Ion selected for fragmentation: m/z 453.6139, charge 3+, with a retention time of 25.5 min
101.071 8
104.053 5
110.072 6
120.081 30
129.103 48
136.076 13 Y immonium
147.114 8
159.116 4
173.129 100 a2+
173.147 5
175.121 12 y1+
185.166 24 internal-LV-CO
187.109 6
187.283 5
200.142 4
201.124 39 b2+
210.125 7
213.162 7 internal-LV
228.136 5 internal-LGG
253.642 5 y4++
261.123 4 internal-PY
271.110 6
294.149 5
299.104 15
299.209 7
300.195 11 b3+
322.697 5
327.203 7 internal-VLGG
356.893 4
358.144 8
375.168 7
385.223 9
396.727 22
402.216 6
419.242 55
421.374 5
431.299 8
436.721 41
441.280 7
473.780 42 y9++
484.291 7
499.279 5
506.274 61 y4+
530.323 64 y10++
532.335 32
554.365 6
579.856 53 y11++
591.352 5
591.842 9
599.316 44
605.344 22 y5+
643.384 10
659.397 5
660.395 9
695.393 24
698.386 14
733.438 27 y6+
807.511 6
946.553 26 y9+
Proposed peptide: SLVLGGVKVPYAR (near certain)
Molecular formula: C63H107N17O16
Precursor mass error: +8.6 ppm
Intensity explained: 50%
Bonds covered: 7 of 12
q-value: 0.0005
From protein: Bifunctional enzyme IspD/IspF (ispDF, A0A8S0W1W6)
Measured neutral mass: 1357.820 Da
Residues the ladder does not order: S1-L2, G5-V7, P10-A12

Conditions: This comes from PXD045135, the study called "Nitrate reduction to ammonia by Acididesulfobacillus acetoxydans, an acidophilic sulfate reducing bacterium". In terms of species, the sample is from Acididesulfobacillus acetoxydans. Experimental condition: strain: DSM 29876; material: cells; medium: anoxic basal medium with glycerol and yeast extract; time: mid-exponential phase; treatment: nitrate as electron acceptor (20 mM nitrate). The protease here was trypsin. Data were collected with HCD fragmentation on Orbitrap Exploris 480.